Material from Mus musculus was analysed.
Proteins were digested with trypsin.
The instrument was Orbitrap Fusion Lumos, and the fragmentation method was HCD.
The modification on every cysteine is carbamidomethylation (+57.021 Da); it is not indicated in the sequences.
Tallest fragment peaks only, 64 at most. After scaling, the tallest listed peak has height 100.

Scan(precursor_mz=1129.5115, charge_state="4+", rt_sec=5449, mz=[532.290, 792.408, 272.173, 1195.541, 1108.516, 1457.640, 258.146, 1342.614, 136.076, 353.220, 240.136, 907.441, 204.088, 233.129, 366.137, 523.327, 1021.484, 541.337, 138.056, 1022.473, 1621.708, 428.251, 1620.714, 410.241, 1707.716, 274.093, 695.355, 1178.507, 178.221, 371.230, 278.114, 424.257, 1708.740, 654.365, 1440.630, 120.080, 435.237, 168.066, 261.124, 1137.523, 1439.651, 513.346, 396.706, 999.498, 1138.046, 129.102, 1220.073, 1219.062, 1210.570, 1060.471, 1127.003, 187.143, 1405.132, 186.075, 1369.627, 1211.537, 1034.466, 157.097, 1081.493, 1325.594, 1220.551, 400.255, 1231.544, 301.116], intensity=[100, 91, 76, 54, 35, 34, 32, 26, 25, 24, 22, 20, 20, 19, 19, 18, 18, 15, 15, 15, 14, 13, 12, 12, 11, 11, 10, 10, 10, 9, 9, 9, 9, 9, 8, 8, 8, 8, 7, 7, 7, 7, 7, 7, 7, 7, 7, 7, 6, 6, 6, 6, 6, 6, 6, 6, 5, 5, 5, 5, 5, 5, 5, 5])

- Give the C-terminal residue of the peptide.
  Arginine, written R.

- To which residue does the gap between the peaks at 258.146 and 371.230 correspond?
  The spacing of 113.084 matches leucine or isoleucine (L/I), whose residue mass is 113.084.

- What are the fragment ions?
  {"immonium F": 120.080, "a2": 129.102, "immonium Y": 136.076, "b2": 157.097, "internal-PY-28": 233.129, "b3-18": 240.136, "b3": 258.146, "internal-PY": 261.124, "y2": 272.173, "internal-YN": 278.114, "internal-NAD": 301.116, "b4-18": 353.220, "b4": 371.230, "y6(2+)": 396.706, "a5": 400.255, "b5-18": 410.241, "b5": 428.251, "y3": 435.237, "a6": 513.346, "b6-18": 523.327, "y4": 532.290, "b6": 541.337, "b7-18": 654.365, "y5": 695.355, "y6": 792.408, "y7": 907.441, "y8": 1021.484, "y9": 1108.516, "y20(2+)": 1178.507, "y10": 1195.541, "b22-17(2+)": 1210.570, "b22(2+)": 1219.062, "y11-17": 1325.594, "y11": 1342.614, "y12-18": 1439.651, "y12-17": 1440.630, "y12": 1457.640, "y13": 1620.714, "y13 iso1": 1621.708, "y14": 1707.716}

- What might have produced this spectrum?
  GVTIGIMDDGIDYLHPDLAYNYNADASYDFSSNDPYPYPR
P(correct): 99%

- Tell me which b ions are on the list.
  b2, b3, b4, b5, b6 and b22.

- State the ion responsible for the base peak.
  m/z 532.290: y4, the last 4 residues (PYPR), charge 1+.